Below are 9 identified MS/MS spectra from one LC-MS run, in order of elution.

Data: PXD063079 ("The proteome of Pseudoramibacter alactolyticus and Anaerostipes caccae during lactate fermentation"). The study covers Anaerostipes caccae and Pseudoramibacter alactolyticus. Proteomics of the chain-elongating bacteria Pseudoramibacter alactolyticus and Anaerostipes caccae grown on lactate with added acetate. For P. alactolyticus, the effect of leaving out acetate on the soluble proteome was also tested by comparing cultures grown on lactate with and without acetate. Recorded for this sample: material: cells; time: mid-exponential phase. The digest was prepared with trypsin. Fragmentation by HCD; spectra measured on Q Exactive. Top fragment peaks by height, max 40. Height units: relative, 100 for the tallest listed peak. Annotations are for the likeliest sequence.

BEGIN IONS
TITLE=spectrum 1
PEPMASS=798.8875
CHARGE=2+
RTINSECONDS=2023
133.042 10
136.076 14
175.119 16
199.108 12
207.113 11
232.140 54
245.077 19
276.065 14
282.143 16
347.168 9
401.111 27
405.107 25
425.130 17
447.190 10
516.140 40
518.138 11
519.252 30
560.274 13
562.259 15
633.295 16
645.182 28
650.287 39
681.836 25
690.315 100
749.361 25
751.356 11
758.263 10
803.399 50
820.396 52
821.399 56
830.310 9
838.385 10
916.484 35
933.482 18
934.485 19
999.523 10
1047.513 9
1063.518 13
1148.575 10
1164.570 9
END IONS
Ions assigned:
136.076: imm. Y
175.119: y1
199.108: int. PT
207.113: a2
232.140: y2
347.168: y3
447.190: int. PTTM[Oxidation]
560.274: int. PTTM[Oxidation]L
562.259: y5
633.295: y6
681.836: y13^2
690.315: y7
803.399: y8
916.484: y9
999.523: y10-CH4SO
1063.518: y10
1164.570: y11
Candidates, best first: {"YAPTTM[Oxidation]LIGATNN[Deamidated]GR": "firm, 98%"}
Explained intensity: 45%; Taxon: Pseudoramibacter alactolyticus; Order taken from the database: Y1-A2, P3-T4, T11-N12

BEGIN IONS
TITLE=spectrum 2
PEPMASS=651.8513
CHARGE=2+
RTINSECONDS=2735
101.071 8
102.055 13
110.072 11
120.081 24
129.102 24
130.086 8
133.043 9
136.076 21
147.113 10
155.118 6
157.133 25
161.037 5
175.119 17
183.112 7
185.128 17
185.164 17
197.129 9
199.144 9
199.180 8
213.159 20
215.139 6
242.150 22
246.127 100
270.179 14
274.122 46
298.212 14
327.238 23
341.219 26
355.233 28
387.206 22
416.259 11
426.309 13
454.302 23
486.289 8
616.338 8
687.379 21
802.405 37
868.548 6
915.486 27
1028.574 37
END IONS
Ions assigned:
102.055: imm. E
133.043: a1
157.133: int. LA-CO
175.119: y1
185.128: int. LA
242.150: int. GLA
246.127: a2
274.122: b2
387.206: b3
416.259: y4
616.338: y6
687.379: y7
802.405: y8
915.486: y9
1028.574: y10
Candidates, best first: {"C[Carbamidomethyl]ILLDAAEGLAR with an M+1 precursor": "firm, 99%"}
Explained intensity: 54%; Taxon: Pseudoramibacter alactolyticus; Order taken from the database: C1-I2, A7-E8, G9-A11

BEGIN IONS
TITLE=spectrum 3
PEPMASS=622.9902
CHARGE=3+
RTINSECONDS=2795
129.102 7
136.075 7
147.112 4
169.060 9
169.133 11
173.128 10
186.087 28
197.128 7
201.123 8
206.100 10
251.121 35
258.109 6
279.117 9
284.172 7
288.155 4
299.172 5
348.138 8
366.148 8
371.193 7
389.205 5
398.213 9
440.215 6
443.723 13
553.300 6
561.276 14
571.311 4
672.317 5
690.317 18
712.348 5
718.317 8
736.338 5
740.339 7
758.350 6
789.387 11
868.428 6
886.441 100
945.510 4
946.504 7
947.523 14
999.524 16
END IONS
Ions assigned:
129.102: y1-H2O
136.075: imm. Y
147.112: y1
169.133: int. PV-CO
173.128: int. SI-CO
197.128: int. PV
201.123: int. SI
251.121: a2
279.117: b2
284.172: y2
288.155: int. SIS
348.138: b3-H2O
366.148: b3
389.205: int. ISST
398.213: y4
443.723: y8^2
561.276: y5
672.317: y6-H2O
690.317: y6
736.338: b7-H2O
789.387: y7
868.428: y8-H2O
886.441: y8
999.524: y9
Candidates, best first: {"MFSISSTIIPVEYGGHK with an M+1 precursor": "firm, 99%"}
Explained intensity: 71%; Taxon: Pseudoramibacter alactolyticus; Order taken from the database: M1-F2, I4-I8

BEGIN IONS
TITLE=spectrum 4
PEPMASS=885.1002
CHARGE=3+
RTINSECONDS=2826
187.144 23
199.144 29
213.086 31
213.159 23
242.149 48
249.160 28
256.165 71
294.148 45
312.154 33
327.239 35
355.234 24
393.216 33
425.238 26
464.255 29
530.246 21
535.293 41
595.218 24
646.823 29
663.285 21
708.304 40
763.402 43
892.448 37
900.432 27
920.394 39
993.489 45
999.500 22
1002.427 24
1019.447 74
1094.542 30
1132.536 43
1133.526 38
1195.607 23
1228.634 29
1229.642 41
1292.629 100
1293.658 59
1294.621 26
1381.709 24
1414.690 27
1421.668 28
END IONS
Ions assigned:
213.086: int. PD
213.159: int. VL
242.149: int. VAA
249.160: a2
294.148: y2
312.154: int. PDV
393.216: y3
425.238: int. PDVL
464.255: y4
530.246: int. PTTTE
535.293: y5
646.823: y12^2
708.304: b6
763.402: y7
892.448: y8
920.394: b8
993.489: y9
1002.427: b9-NH3
1019.447: b9
1094.542: y10
1132.536: b10
1195.607: y11
1292.629: y12
1421.668: y13
Candidates, best first: {"IYGENMPDVLVEPTTTEEVAAVM[Oxidation]K with an M+1 precursor": "firm, 99%"}
Explained intensity: 64%; Taxon: Pseudoramibacter alactolyticus; Order taken from the database: I1-M6, P7-D8, E18-V19, M23-K24

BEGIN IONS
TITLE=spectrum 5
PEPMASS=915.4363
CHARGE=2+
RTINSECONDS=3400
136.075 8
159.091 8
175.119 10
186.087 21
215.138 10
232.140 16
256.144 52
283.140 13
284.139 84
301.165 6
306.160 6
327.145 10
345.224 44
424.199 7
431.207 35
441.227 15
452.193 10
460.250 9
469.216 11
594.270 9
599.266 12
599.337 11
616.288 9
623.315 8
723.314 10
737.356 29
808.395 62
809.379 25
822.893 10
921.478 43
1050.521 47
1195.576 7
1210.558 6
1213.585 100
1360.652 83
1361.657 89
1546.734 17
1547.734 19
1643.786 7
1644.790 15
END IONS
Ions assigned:
136.075: imm. Y
159.091: imm. W
175.119: y1
186.087: b2
232.140: y2
256.144: int. PW-CO
283.140: b3
284.139: int. PW
345.224: y3
431.207: int. PWF
441.227: a4
452.193: b4-NH3
460.250: y4
469.216: b4
594.270: int. PWFY
599.266: b5-NH3
616.288: b5
623.315: y5
723.314: int. PWFYE
737.356: y6
808.395: y7
921.478: y8
1050.521: y9
1195.576: y10-H2O
1213.585: y10
1360.652: y11
1361.657: y11 iso1
1546.734: y12
1547.734: y12 iso1
1643.786: y13
1644.790: y13 iso1
Candidates, best first: {"ANPWFYEIANYDIGR with an M+1 precursor": "firm, 99%"}
Explained intensity: 91%; Taxon: Pseudoramibacter alactolyticus; Order taken from the database: A1-N2

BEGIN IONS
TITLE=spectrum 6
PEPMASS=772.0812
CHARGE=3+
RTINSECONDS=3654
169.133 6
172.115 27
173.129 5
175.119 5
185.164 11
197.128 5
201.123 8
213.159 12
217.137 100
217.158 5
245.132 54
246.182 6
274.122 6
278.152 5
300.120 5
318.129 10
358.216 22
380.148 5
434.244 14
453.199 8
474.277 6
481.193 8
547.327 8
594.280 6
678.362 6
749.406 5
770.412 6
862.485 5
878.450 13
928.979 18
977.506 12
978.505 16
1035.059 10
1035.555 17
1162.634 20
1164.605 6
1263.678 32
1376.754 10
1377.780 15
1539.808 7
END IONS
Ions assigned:
173.129: int. VT-CO
185.164: int. LV-CO
201.123: int. VT
213.159: int. LV
217.137: a2
245.132: b2
246.182: y2
300.120: int. TTD-H2O
318.129: int. TTD
358.216: b3
434.244: y4
481.193: int. TTDY
547.327: y5
678.362: y6
749.406: y7
770.412: y14^2
862.485: y8
878.450: y16^2
928.979: y17^2
977.506: y9
978.505: y18^2
1035.059: y19^2
1035.555: y19^2 iso1
1162.634: y11
1263.678: y12
1376.754: y13
1539.808: y14
Candidates, best first: {"MILVTTDYITGKDLAMLGMVK with an M+1 precursor": "firm, 99%"}
Explained intensity: 81%; Taxon: Pseudoramibacter alactolyticus; Order taken from the database: M1-I2, T6-D7, G11-K12, G18-M19, V20-K21

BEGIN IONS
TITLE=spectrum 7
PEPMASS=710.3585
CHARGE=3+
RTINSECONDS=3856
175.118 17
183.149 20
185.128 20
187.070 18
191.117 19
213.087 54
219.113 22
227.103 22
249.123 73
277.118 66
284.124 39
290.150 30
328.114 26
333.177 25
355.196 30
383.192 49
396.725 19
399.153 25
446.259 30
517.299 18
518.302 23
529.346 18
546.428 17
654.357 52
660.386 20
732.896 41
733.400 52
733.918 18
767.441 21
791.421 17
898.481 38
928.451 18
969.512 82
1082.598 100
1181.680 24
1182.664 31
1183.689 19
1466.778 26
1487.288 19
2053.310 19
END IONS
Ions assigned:
284.124: int. PDA
290.150: b3
328.114: int. DPD
333.177: y3
383.192: int. PDAV
399.153: int. DPDA
446.259: y4
517.299: y5
518.302: y5 iso1
654.357: y6
732.896: y14^2
733.400: y14^2 iso1
767.441: y7
898.481: y8
969.512: y9
1082.598: y10
1181.680: y11
Candidates, best first: {"AAFEEDPDAVLAMLHALGEK with an M+2 precursor": "firm, 99%"}
Explained intensity: 53%; Taxon: Pseudoramibacter alactolyticus; Order taken from the database: A1-F3, E4-D6, P7-A9, G18-K20

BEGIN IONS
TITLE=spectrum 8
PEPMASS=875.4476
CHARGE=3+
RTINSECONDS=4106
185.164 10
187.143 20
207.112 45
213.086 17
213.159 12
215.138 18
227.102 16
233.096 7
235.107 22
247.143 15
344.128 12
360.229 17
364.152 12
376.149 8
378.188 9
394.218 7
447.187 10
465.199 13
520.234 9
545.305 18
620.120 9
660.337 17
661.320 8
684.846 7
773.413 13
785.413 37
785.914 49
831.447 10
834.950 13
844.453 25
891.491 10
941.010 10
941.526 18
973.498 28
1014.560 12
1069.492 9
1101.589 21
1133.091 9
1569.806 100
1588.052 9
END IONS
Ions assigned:
185.164: int. VL-CO
207.112: a2
213.159: int. VL
227.102: int. PE
233.096: int. TM
235.107: b2
247.143: int. FV
360.229: int. FVL
364.152: b3
378.188: int. MFV
447.187: b4-H2O
465.199: b4
545.305: y5
660.337: y6
773.413: y7
785.413: y14^2
785.914: y14^2 iso1
834.950: y15^2
844.453: y8
891.491: y16^2
941.010: y17^2
973.498: y9
1014.560: y18^2
1101.589: y10
1569.806: y14
Candidates, best first: {"AYETMFVLVPELEKEAIDAEVAR with an M+1 precursor": "firm, 99%"}
Explained intensity: 76%; Taxon: Pseudoramibacter alactolyticus; Order taken from the database: A1-Y2, P10-E13, A19-R23

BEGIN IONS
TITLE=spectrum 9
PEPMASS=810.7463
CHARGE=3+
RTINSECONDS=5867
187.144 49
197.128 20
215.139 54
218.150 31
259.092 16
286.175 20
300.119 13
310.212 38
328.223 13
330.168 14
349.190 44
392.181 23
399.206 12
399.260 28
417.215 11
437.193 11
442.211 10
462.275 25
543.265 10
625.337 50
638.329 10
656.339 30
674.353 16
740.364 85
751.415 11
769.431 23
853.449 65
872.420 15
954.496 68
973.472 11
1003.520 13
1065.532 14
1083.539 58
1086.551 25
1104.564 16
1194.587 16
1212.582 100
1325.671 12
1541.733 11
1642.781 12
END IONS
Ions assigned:
187.144: a2
197.128: b2-H2O
215.139: b2
218.150: y2
259.092: int. EE
286.175: int. TIA
310.212: b3-H2O
328.223: b3
330.168: int. ITD
349.190: y3
392.181: int. IDY
399.260: b4
417.215: int. TIAM
462.275: y4
625.337: y5
656.339: b7-H2O
674.353: b7
740.364: y6
769.431: b8-H2O
853.449: y7
954.496: y8
1003.520: b10
1065.532: y9-H2O
1083.539: y9
1086.551: b11-H2O
1104.564: b11
1212.582: y10
1325.671: y11
1541.733: y13
1642.781: y14
Candidates, best first: {"ITIAMGSITDTIEETIDYLMAK with an M+1 precursor": "firm, 99%"}
Explained intensity: 89%; Taxon: Pseudoramibacter alactolyticus; Order taken from the database: I1-T2, M5-S7, A21-K22